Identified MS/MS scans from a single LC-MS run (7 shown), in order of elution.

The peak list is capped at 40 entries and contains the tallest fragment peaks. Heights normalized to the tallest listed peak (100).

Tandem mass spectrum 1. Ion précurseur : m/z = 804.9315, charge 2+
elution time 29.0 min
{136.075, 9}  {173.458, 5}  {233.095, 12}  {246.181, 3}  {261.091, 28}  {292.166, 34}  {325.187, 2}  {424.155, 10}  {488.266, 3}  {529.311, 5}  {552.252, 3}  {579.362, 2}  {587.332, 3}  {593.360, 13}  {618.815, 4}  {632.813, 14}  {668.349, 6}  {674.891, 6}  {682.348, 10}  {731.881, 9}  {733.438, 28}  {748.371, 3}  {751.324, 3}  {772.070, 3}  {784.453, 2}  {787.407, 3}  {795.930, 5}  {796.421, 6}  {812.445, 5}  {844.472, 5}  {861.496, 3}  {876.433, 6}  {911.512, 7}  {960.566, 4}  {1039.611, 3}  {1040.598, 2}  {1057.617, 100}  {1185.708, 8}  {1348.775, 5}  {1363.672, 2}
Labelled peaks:
y2 +VK 246.181
y5 +PHV 579.362
y7 +PG 733.438
y8 +Q 861.496
y9 +V 960.566
y10 +P 1057.617
y10^2 529.311
y11 +K 1185.708
y11^2 593.360
y12 +Y 1348.775
y12^2 674.891
b2 +C[+58.0055]V 261.091
b3 +Y 424.155
b4 +K 552.252
b6 +PV 748.371
b7 +Q 876.433
b11^2 632.813
b12^2 +V 682.348
b13^2 +V 731.881
y8-NH3 844.472
y10-NH3 1040.598
a2 233.095
precursor-H2O^2 795.930
precursor-NH3^2 796.421
int YK 292.166
int PVQ 325.187
int PGPHV 488.266
int PGPHVV 587.332
imm. Y 136.075
Candidate: C[+58.0055]VYKPVQPGPHVVK [90%]

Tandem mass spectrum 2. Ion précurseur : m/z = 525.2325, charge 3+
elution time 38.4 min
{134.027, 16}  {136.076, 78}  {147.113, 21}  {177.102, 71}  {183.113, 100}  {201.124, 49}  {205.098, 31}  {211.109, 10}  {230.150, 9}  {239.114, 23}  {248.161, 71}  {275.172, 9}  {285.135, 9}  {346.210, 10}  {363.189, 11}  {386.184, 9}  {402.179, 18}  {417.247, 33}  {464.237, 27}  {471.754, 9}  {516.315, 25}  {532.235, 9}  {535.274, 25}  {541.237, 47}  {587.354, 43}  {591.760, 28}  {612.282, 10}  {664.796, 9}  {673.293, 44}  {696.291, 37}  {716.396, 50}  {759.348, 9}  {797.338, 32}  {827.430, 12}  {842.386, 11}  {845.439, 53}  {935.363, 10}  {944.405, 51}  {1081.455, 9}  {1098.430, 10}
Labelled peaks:
y1 +K 147.113
y2 +T 248.161
y3 +D 363.189
y4 +T 464.237
y5 +A 535.274
y6 +C[+58.0055] 696.291
y7 +T 797.338
y8 +F 944.405
y9^2 +H 541.237
y10^2 +T 591.760
y11^2 +Y 673.293
y2-H2O 230.150
y9-H2O^2 532.235
b2-H2O 211.109
b5-H2O 612.282
b6-H2O 759.348
a2 201.124
int TH 239.114
int HF 285.135
int THF 386.184
int YTH 402.179
imm. Y 136.076
Candidate: EVYTHFTC[+58.0055]ATDTK [90%]

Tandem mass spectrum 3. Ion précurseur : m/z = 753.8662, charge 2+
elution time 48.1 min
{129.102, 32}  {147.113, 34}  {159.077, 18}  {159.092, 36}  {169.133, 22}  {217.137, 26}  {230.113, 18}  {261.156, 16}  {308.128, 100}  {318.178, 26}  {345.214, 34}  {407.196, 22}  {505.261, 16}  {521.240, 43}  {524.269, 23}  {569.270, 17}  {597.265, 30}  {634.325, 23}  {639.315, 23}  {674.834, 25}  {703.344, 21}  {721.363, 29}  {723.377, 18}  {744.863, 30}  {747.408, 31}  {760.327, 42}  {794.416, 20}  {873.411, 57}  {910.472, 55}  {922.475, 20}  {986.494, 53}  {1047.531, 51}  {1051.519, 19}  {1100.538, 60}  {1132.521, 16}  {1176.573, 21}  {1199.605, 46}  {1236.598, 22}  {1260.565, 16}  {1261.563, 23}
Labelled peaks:
y1 +K 147.113
y2 +C[+58.0055] 308.128
y3 +V 407.196
y4 +N 521.240
y5 +I 634.325
y6 +L 747.408
y7 +Y 910.472
y8 +H 1047.531
y8^2 524.269
y9 +E 1176.573
y10^2 +T 639.315
y11^2 +A 674.834
y12^2 +G 703.344
b2 +TG 159.077
b3 +A 230.113
b6 +TEH 597.265
b7 +Y 760.327
b8 +L 873.411
b9 +I 986.494
b10 +N 1100.538
b11 +V 1199.605
y1-H2O 129.102
a6 569.270
precursor-H2O^2 744.863
Candidate: TGATEHYLINVC[+58.0055]K [90%]
Apparently also in the isolation window: VAVGQEQAFSVNTR, 2+, precursor 753.39. Ions: y6 723.377, y7 794.416, y8 922.475, y9 1051.519, y11 1236.598

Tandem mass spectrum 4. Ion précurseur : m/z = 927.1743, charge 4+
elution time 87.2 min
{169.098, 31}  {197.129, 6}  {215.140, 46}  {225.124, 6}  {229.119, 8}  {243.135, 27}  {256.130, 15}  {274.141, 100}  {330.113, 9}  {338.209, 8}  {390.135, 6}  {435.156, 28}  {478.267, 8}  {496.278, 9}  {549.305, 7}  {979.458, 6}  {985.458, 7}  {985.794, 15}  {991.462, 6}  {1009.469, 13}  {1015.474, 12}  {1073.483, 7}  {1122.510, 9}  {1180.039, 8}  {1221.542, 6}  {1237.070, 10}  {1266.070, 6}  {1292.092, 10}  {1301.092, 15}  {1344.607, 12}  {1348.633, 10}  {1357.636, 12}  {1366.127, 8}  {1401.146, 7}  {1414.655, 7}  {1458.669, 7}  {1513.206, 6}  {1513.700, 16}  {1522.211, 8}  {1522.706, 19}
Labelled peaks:
y3 +PAS 274.141
y4 +C[+58.0055] 435.156
b2 +EI 243.135
b19^2 1015.474
b24^2 1301.092
b25^2 +I 1357.636
b26^2 +N 1414.655
b28^3 +SG 991.462
b29^2 +A 1522.211
y3-H2O 256.130
y21-NH3^2 1122.510
y22-NH3^2 1180.039
b2-H2O 225.124
b3-H2O 338.209
b5-H2O 496.278
b24-H2O^2 1292.092
b25-H2O^2 1348.633
b29-H2O^2 1513.206
b29-NH3^2 1513.700
a2 215.140
int PA 169.098
int DI 229.119
int C[+58.0055]PA 330.113
int VEC[+58.0055] 390.135
b29^2 isotope 1522.706
Candidate: EILGTAQSVGC[+58.0055]NVDGRHPHDIIDDINSGAVEC[+58.0055]PAS [90%]

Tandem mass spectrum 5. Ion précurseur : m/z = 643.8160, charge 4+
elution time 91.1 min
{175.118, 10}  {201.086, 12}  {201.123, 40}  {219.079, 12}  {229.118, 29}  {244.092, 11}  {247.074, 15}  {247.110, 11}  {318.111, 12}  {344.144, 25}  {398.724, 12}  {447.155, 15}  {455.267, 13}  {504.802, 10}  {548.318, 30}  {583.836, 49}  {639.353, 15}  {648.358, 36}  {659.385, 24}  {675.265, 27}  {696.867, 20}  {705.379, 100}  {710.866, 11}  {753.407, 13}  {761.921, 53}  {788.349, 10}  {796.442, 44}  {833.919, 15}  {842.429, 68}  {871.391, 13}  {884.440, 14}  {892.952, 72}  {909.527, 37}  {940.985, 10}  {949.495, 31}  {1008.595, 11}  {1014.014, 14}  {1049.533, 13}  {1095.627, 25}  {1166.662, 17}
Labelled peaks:
y1 +R 175.118
y5 659.385
y6 +H 796.442
y6^2 398.724
y7 +L 909.527
y7^2 455.267
y8 +V 1008.595
y8^2 504.802
y9 +S 1095.627
y9^2 548.318
y10 +A 1166.662
y10^2 583.836
y11^2 +E 648.358
y12^2 +N 705.379
y13^2 +L 761.921
y14^2 +C[+58.0055] 842.429
y15^2 +T 892.952
y16^2 +L 949.495
y17^2 +E 1014.014
y18^2 +A 1049.533
b2 +VE 229.118
b3 +D 344.144
b6 +MAE 675.265
b7 +L 788.349
y11-H2O^2 639.353
y12-NH3^2 696.867
y13-NH3^2 753.407
y14-NH3^2 833.919
y15-NH3^2 884.440
y16-NH3^2 940.985
b8-H2O 871.391
a2 201.123
int AE 201.086
int DM-CO 219.079
int NE 244.092
int DM 247.074
int DMA 318.111
int EDMA 447.155
Candidate: VEDMAELTC[+58.0055]LNEASVLHNLKER [90%]

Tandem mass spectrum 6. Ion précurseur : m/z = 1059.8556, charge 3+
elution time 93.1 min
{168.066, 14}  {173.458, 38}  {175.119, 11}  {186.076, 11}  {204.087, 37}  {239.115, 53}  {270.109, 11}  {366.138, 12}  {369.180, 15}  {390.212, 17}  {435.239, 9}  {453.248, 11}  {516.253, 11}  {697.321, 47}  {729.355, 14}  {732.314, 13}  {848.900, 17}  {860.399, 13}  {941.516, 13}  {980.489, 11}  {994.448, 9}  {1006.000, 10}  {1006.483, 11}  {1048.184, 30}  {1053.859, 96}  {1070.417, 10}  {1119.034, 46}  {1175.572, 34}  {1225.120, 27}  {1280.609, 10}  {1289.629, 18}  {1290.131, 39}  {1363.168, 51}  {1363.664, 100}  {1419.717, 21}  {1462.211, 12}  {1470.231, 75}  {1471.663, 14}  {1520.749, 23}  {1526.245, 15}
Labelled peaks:
y1 +R 175.119
y3 +NT 390.212
y13^2 848.900
y16^2 +KAD 1006.000
y18^2 +PE 1119.034
y19^2 +L 1175.572
y20^2 +V 1225.120
y21^2 +E 1289.629
y22^2 +F 1363.168
y23^2 +I 1419.717
y24^2 +T 1470.231
y24^3 980.489
y25^2 +T 1520.749
b2 +HT 239.115
b4 +TI 453.248
b6 +FE 729.355
b8 +VL 941.516
b21^2 1280.609
b4-H2O 435.239
precursor-H2O^3 1053.859
y21^2 isotope 1290.131
y22^2 isotope 1363.664
Candidate: HTTIFEVLPEKADRDQYELLC[+58.0055]LDNTR [90%]

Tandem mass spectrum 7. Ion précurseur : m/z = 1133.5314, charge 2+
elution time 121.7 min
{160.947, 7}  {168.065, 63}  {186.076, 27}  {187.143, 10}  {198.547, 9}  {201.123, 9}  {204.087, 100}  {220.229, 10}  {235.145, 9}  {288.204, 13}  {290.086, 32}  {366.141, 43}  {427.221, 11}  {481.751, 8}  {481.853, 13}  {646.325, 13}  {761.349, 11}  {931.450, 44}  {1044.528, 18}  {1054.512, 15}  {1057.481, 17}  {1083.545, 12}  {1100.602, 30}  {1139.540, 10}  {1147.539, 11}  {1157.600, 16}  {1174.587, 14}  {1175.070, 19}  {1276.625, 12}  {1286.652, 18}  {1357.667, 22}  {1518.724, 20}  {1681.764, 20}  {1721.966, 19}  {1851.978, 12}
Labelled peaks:
y2 +LR 288.204
y5 +QDD 646.325
y6 +D 761.349
y8 +GL 931.450
y9 +L 1044.528
y10 +L 1157.600
y11 +E 1286.652
y12 +A 1357.667
y13 +C[+58.0055] 1518.724
y14 +Y 1681.764
y18^2 1054.512
int PSLE 427.221
Candidate: SAPSLEYC[+58.0055]AELLGLDQDDLR [90%]

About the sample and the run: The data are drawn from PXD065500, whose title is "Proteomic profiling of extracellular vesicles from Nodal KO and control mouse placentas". Sampled organism(s): Mus musculus. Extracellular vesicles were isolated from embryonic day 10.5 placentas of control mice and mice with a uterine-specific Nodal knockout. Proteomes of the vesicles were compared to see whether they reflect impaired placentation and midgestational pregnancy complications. Experimental condition: material: placental extracellular vesicles; time: embryonic day 10.5; extract: size exclusion chromatography EVs, gel band. Proteins were digested with trypsin. Tandem mass spectra were obtained on Orbitrap Fusion.